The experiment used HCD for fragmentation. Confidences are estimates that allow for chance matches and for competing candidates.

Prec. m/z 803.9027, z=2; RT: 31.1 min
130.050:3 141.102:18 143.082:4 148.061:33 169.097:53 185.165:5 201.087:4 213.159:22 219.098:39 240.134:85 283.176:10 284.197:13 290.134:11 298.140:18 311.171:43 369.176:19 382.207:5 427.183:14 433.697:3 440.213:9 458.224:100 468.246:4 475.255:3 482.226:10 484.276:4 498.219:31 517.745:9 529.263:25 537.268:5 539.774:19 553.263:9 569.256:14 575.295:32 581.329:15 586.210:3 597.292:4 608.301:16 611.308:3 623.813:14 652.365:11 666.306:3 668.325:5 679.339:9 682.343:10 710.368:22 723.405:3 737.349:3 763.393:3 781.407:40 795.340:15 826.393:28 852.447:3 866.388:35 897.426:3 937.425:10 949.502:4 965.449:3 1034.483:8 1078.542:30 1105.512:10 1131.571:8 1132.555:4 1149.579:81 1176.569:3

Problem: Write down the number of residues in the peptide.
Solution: 17 residues in total.

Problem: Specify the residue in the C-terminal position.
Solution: Glutamate (E).

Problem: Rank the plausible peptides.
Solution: {"VLAPAEEAPAEAPAAAE": "99%"}

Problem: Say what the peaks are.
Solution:
458.22 → y5
240.13 → internal-APA
1149.58 → b12
169.10 → internal-AP
311.17 → internal-APAA
781.41 → b8
219.10 → y2
148.06 → y1
498.22 → internal-PAEEA
1078.54 → b11
826.39 → y9
529.26 → y6
213.16 → b2
710.37 → b7
369.18 → internal-APAE
141.10 → internal-AP-CO
298.14 → internal-PAE
581.33 → b6
427.18 → internal-PAEE
284.20 → b3
290.13 → y3
440.21 → y5-H2O
1131.57 → b12-H2O
185.17 → a2
537.27 → internal-PAEAPA
949.50 → b10
143.08 → internal-AA
201.09 → y2-H2O
763.39 → b8-H2O
897.43 → y10
130.05 → y1-H2O

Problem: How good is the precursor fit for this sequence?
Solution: Against the calculated m/z of 803.9016, the error is +1.4 ppm.